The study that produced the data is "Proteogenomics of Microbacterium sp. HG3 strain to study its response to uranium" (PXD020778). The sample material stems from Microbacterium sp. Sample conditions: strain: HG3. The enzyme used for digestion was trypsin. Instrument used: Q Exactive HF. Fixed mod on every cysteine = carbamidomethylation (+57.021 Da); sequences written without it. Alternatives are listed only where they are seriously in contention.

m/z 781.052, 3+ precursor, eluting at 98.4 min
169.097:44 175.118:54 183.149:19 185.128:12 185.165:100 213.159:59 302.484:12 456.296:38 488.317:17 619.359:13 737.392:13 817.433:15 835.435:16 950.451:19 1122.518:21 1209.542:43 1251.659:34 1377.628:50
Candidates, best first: {"LVFTGVEAFPASGDDSEMTVLR": "90%"}
Calculated mass: 2340.1308 Da
Intensity explained: 78%
Bonds covered: 10 of 21
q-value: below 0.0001
Observed mass: 2340.134 Da
Order not fixed by the main ion series: L1-V2, F3-A8, P10-A11, G13-D14, S16-E17, T19-L21
Ions assigned:
int PA: 169.097
y1: 175.118
a2: 185.165
b2: 213.159
y4: 488.317
y5: 619.359
b8: 817.433
y7: 835.435
y8: 950.451
y10: 1122.518
y11: 1209.542
y13: 1377.628